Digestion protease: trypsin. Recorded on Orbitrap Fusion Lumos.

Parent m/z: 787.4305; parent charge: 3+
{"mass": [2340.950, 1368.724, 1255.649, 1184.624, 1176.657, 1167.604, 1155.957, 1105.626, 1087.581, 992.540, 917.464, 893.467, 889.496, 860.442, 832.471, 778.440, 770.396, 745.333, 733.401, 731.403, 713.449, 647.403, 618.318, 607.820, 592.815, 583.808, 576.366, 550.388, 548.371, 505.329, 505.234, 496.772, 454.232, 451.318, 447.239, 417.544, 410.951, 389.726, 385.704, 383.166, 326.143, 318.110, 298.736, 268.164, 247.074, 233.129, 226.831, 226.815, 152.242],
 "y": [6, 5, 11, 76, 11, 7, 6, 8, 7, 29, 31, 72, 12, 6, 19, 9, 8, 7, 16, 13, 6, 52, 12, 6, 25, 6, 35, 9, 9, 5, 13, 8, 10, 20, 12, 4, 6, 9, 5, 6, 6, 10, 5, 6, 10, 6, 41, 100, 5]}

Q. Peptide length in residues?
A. It has 21 residues.

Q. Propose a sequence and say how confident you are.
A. [TMTpro]-TVAAMDVLAPGIGEIIGGSQ[Deamidated]R (confidence 0.90)

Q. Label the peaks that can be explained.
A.
| m/z | ion |
|---|---|
| 247.074 | MD internal |
| 268.164 | PGI internal |
| 318.110 | AMD internal |
| 505.234 | y5 |
| 505.329 | b2 |
| 548.371 | a3 |
| 576.366 | b3 |
| 583.808 | y12-18^2 |
| 592.815 | y12^2 |
| 618.318 | y6 |
| 647.403 | b4 |
| 731.403 | y7 |
| 778.440 | b5 |
| 860.442 | y8 |
| 893.467 | b6 |
| 917.464 | y9 |
| 992.540 | b7 |
| 1105.626 | b8 |
| 1167.604 | y12-17 |
| 1176.657 | b9 |
| 1184.624 | y12 |
| 1255.649 | y13 |

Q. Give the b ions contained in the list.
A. b2, b3, b4, b5, b6, b7, b8 and b9.

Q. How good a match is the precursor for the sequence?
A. The computed m/z is 787.4320; the error is therefore -1.9 ppm.